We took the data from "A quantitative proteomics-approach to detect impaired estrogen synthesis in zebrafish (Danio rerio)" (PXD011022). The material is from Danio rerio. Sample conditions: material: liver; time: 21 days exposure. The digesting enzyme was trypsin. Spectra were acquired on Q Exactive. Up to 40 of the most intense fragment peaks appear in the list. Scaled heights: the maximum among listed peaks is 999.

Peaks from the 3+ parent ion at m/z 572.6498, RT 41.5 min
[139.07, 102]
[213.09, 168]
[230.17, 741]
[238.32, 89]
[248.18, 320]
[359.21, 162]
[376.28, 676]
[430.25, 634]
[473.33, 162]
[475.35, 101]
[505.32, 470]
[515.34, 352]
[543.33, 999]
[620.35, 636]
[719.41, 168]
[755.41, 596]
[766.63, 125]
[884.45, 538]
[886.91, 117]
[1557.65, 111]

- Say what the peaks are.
  376.28 (y1 +K[TMT6plex]) | 505.32 (y2 +E) | 620.35 (y3 +D) | 719.41 (y4 +V) | 359.21 (b1 +[TMT6plex]-E) | 430.25 (b2 +A) | 543.33 (b3 +I) | 755.41 (b5 +PD) | 884.45 (b6 +E) | 515.34 (a3) | 213.09 (int. PD) | 230.17 (cleaved tag)

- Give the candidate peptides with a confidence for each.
  [TMT6plex]-EAIPDEIVDEK[TMT6plex]
Confidence: almost certain, 99%

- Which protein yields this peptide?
  Villin-1 (vil1, F1QVU3), residues 240 to 250.

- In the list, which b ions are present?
  b1, b2, b3, b5 and b6.